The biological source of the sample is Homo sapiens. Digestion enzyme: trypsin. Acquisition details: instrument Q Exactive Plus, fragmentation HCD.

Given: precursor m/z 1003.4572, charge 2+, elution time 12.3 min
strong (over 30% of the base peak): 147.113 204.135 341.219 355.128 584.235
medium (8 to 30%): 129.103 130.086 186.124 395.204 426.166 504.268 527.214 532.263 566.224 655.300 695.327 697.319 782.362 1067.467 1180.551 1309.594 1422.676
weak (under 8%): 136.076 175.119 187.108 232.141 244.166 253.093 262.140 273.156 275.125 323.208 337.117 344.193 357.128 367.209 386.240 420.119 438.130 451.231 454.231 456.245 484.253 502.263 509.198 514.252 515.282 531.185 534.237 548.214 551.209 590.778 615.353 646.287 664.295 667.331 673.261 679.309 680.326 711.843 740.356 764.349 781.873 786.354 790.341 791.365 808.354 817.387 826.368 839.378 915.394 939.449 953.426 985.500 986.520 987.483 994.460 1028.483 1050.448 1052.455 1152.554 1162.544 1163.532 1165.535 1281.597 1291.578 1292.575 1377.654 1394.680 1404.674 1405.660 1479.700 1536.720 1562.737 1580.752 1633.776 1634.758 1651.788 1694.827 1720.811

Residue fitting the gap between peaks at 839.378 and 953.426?
Here the gap is 114.048, a match for asparagine (N) with its residue mass of 114.043.

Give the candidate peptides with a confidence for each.
TGVHHYSGNNIELGTAC[Trioxidation]GK, probability 90%

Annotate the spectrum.
* 129.103 = y1-H2O
* 130.086 = y1-NH3
* 136.076 = Imm-Y
* 147.113 = y1
* 186.124 = y2-H2O
* 187.108 = y2-NH3
* 204.135 = y2
* 275.125 = int. HH
* 337.117 = y3-H2O
* 355.128 = y3
* 367.209 = a4
* 395.204 = b4
* 426.166 = y4
* 504.268 = a5
* 509.198 = y5-H2O
* 514.252 = b5-H2O
* 527.214 = y5
* 532.263 = b5
* 534.237 = b10++
* 566.224 = y6-H2O
* 584.235 = y6
* 590.778 = b11++
* 655.300 = b12++
* 667.331 = a6
* 679.309 = y7-H2O
* 695.327 = b6
* 697.319 = y7
* 711.843 = b13++
* 740.356 = b14++
* 764.349 = b7-H2O
* 781.873 = b15-H2O++
* 782.362 = b7
* 808.354 = y8-H2O
* 817.387 = b16-H2O++
* 826.368 = y8
* 839.378 = b8
* 939.449 = y9
* 953.426 = b9
* 994.460 = p-H2O++
* 1050.448 = b10-NH3
* 1067.467 = b10
* 1152.554 = a11
* 1162.544 = b11-H2O
* 1163.532 = b11-NH3
* 1180.551 = b11
* 1281.597 = a12
* 1291.578 = b12-H2O
* 1292.575 = b12-NH3
* 1309.594 = b12
* 1394.680 = a13
* 1404.674 = b13-H2O
* 1405.660 = b13-NH3
* 1422.676 = b13
* 1479.700 = b14
* 1562.737 = b15-H2O
* 1580.752 = b15
* 1633.776 = b16-H2O
* 1634.758 = b16-NH3
* 1651.788 = b16

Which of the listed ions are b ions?
b4, b5, b6, b7, b8, b9, b10, b11, b12, b13, b14, b15 and b16.